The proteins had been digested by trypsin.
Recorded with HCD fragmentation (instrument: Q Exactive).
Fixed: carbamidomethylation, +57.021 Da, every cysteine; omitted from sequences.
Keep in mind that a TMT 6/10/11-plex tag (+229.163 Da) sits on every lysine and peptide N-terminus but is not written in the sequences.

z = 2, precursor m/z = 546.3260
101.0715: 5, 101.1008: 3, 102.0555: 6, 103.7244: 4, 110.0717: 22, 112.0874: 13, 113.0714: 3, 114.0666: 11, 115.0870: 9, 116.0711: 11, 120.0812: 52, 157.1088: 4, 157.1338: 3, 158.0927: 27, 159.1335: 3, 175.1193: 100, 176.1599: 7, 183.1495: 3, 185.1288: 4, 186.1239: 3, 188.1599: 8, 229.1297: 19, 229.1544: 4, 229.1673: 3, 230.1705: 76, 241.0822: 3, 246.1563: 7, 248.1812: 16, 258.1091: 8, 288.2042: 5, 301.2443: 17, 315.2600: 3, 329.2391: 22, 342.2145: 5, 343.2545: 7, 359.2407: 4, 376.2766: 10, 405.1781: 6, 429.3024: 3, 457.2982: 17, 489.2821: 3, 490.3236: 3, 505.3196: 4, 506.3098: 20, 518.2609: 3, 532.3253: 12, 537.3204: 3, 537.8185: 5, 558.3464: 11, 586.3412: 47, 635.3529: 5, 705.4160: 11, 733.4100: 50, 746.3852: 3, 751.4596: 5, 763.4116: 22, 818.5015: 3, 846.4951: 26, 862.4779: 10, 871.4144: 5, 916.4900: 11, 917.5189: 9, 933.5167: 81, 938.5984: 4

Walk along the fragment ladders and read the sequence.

In neutral form, the 2+ precursor at m/z 546.3260 has a mass of 1090.637 Da.

y series, read from the C-terminus, beginning at water plus a proton (19.018):
y1 175.1193: +156.1015 = R
y2 246.1563: +71.0370 = A
y3 359.2407: +113.0844 = L/I
y4 506.3098: +147.0691 = F
y5 635.3529: +129.0431 = E
y6 763.4116: +128.0587 = Q
Gap from the last y ion to MH+: 328.23 = V with the terminal +229.16

Start at 1.007 (a proton) and follow the b series from the N-terminus:
b1 329.2391: +328.2318 = V with the terminal +229.16
b2 457.2982: +128.0591 = Q
b3 586.3412: +129.0430 = E
b4 733.4100: +147.0688 = F
b5 846.4951: +113.0851 = L/I
How far from the last b ion to MH+ minus water? 227.14 = a gap consistent with A + R, or L/I + N, or Q + V

The matched sequence, VQEFLAR, has a theoretical mass of 1090.634 Da. The ladders do not distinguish L from I.

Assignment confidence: 0.99
Matched peaks: 101.0715 -> Imm-Q | 102.0555 -> Imm-E | 112.0874 -> Imm-R-NH3 | 120.0812 -> Imm-F | 157.1088 -> y1-H2O | 157.1338 -> internal LA-CO | 158.0927 -> y1-NH3 | 175.1193 -> y1 | 185.1288 -> internal LA | 229.1297 -> y2-NH3 | 230.1705 -> intact tag | 246.1563 -> y2 | 258.1091 -> internal QE | 301.2443 -> a1 | 329.2391 -> b1 | 342.2145 -> y3-NH3 | 359.2407 -> y3 | 405.1781 -> internal QEF | 429.3024 -> a2 | 457.2982 -> b2 | 489.2821 -> y4-NH3 | 506.3098 -> y4 | 518.2609 -> internal QEFL | 537.3204 -> p-H2O++ | 558.3464 -> a3 | 586.3412 -> b3 | 635.3529 -> y5 | 705.4160 -> a4 | 733.4100 -> b4 | 746.3852 -> y6-NH3 | 763.4116 -> y6 | 818.5015 -> a5 | 846.4951 -> b5